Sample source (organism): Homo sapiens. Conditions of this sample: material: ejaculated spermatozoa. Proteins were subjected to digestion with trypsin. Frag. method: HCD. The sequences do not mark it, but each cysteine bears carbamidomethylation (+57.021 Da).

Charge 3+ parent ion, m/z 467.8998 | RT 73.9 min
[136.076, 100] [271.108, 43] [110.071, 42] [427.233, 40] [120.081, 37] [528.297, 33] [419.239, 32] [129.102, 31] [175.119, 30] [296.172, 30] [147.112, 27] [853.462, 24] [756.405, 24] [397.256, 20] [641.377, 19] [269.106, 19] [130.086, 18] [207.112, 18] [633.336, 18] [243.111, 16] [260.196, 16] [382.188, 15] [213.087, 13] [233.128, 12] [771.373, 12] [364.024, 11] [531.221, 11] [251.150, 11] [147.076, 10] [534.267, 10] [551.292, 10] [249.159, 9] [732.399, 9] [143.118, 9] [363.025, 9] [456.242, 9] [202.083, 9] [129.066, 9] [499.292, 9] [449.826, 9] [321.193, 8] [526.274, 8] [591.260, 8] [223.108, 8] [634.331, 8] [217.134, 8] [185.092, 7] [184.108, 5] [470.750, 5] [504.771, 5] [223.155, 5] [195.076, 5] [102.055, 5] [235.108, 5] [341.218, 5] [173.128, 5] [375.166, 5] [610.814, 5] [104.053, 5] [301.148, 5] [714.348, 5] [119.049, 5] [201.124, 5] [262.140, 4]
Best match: NPYSSPDIMHIK
Confidence in the match: almost certain, 99%
Molecular formula: C62H96N16O19S; Cleavages seen: 9 of 11; Taxon: Homo sapiens
Matched peaks:
- Imm-M, 104.053
- Imm-H, 110.071
- y1-H2O, 129.102
- y1-NH3, 130.086
- Imm-Y, 136.076
- y1, 147.112
- a2, 184.108
- int. SP, 185.092
- b2-NH3, 195.076
- int. PD, 213.087
- int. HI-CO, 223.155
- int. HI, 251.150
- y2, 260.196
- int. MH, 269.106
- y5++, 321.193
- b3, 375.166
- int. IMH, 382.188
- y3, 397.256
- y7++, 427.233
- y8++, 470.750
- y4, 528.297
- b5-H2O, 531.221
- y5, 641.377
- y6, 756.405
- y7, 853.462